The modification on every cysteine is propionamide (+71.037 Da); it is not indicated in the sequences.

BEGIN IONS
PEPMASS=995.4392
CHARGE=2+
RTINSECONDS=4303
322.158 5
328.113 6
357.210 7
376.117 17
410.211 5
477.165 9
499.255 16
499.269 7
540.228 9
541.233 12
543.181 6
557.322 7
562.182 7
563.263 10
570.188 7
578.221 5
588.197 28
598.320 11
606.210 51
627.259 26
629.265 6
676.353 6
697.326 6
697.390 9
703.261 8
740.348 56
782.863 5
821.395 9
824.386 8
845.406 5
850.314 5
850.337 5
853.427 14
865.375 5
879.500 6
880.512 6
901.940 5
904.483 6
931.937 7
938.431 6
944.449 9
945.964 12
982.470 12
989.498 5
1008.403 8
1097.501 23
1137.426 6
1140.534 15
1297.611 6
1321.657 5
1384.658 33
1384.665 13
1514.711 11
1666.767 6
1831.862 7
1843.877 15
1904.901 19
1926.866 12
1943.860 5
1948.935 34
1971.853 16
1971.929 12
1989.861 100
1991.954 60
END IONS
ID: MEDTEPFSAELLSAM[Oxidation]M[Oxidation]R
Confidence in the match: 99%
PTMs: oxidation on M15 and oxidation on M16
Bond coverage: 11 of 16
Taxon: Homo sapiens
Residues the ladder does not order: M1-D3, S8-A9, A14-M15, M16-R17
Interpreted peaks:
- 322.158: y2
- 540.228: y4
- 627.259: y5
- 740.348: y6
- 853.427: y7
- 982.470: y8
- 1140.534: y10
- 1384.658: y12
- 376.117: b3
- 477.165: b4
- 606.210: b5
- 703.261: b6
- 850.337: b7
- 1008.403: b9
- 1137.426: b10
- 563.263: y5-CH4SO
- 588.197: b5-H2O
- 1989.861: precursor

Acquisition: The sample originates from Homo sapiens. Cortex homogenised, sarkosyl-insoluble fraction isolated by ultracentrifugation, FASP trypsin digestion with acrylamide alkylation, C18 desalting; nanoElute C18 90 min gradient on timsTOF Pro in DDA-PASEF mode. Cleaved with trypsin. Measurements were performed with timsTOF Pro as the instrument.